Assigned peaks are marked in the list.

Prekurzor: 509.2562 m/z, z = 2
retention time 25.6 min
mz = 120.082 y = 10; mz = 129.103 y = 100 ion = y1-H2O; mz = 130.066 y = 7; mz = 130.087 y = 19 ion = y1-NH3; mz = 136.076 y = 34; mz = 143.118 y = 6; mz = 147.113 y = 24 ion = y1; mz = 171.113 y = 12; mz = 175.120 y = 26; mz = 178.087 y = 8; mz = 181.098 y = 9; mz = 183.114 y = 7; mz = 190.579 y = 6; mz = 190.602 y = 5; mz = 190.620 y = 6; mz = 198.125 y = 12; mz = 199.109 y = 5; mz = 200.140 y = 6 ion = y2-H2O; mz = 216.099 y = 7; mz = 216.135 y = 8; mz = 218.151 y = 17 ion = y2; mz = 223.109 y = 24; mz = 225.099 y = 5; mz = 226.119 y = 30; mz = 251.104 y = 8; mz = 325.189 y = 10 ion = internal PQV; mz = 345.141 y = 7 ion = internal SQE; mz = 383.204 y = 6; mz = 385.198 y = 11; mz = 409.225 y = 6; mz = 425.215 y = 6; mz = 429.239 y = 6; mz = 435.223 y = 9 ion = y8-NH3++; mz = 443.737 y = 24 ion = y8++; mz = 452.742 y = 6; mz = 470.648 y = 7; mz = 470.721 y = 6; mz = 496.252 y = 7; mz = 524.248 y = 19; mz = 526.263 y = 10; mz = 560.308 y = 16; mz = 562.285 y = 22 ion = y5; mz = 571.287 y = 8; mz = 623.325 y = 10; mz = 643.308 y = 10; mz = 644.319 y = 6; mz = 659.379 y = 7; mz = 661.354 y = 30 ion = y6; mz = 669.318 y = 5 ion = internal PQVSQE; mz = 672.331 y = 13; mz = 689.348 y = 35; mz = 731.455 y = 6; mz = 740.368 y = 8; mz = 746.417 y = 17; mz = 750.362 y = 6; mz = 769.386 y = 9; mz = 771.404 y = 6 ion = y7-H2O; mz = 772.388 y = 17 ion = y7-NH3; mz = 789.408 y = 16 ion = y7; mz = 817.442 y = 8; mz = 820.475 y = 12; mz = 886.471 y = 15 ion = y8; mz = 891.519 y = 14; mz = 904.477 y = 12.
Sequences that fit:
#1 MPQVSQEAK: 0.99
Molecular formula: C42H72N12O15S | Calculated mass: 1016.4961 Da | Mass error: +1.7 ppm | Cleavages seen: 6 of 8 | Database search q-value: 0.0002 | Protein: Msx2-interacting protein (SPEN, Q96T58) | Location: 3385-3393 | Measured neutral mass: 1016.498 Da | Residues whose order the peaks leave open: S5-E7

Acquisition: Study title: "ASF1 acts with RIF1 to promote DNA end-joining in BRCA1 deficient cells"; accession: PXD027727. Sampled organism(s): Homo sapiens. Sample details: strain: HEK293T; material: cells; genotype: SFB tag knock-in at endogenous RIF1 N-terminus; treatment: bait: SFB-RIF1; extract: chromatin fraction, tandem affinity purification. The proteins had been digested by trypsin. Which instrument and fragmentation? Q Exactive HF and HCD.